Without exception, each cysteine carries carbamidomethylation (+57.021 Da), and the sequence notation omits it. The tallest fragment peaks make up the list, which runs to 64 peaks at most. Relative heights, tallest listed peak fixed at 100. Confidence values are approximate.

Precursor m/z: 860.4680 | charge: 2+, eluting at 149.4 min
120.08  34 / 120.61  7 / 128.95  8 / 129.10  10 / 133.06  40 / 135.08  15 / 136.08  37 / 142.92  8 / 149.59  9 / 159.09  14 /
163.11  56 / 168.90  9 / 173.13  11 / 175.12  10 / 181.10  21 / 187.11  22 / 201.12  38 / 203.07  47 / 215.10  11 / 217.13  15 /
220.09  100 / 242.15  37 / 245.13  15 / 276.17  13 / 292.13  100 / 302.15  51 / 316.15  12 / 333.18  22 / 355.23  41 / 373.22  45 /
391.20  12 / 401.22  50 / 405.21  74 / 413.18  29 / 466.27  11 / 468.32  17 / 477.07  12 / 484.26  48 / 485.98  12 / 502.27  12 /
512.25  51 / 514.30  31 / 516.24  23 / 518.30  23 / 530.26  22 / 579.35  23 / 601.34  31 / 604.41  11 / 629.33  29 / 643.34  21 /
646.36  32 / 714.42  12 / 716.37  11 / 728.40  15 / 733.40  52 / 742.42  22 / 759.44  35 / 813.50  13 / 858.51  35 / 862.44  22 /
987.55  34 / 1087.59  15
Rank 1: YQLLQLVEPFGVISN [0.99]
PTMs: none; Molecular formula: C81H126N18O23; Monoisotopic mass: 1718.9243 Da; Mass error: -1.7 ppm; Intensity explained: 64%; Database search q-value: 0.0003; Species: Homo sapiens; Observed mass: 1718.921 Da; Peptide ends: one end was not made by the enzyme; Order not shown by the fragments: Y1-Q2, P9-V12
Peak labels:
* 220.09 = y2
* 292.13 = b2
* 405.21 = b3
* 733.40 = y7
* 302.15 = internal PFG
* 401.22 = internal PFGV
* 203.07 = y2-17
* 355.23 = internal QLL
* 133.06 = y1
* 201.12 = internal IS
* 136.08 = immonium Y
* 242.15 = internal QL
* 858.51 = b7
* 759.44 = b6
* 987.55 = b8
* 120.08 = immonium F
* 646.36 = b5
* 514.30 = internal PFGVI
* 601.34 = internal PFGVIS
* 629.33 = b5-17
* 518.30 = b4
* 742.42 = b6-17
* 333.18 = y3
* 862.44 = y8
* 468.32 = internal LLQL
* 245.13 = internal PF
* 217.13 = internal PF-28
* 316.15 = y3-17
* 716.37 = y7-17
* 173.13 = internal IS-28

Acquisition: Organism of origin: Homo sapiens. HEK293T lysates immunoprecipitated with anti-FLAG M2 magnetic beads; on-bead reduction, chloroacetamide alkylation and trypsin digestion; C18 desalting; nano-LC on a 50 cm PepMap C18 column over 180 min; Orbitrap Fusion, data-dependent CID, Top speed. Experimental condition: strain: HEK293T; material: cells; genotype: 3x-FLAG empty vector; treatment: anti-FLAG pull-down; extract: anti-FLAG immunoprecipitation. The protease here was trypsin. MS instrument: Orbitrap Fusion | fragmentation: HCD.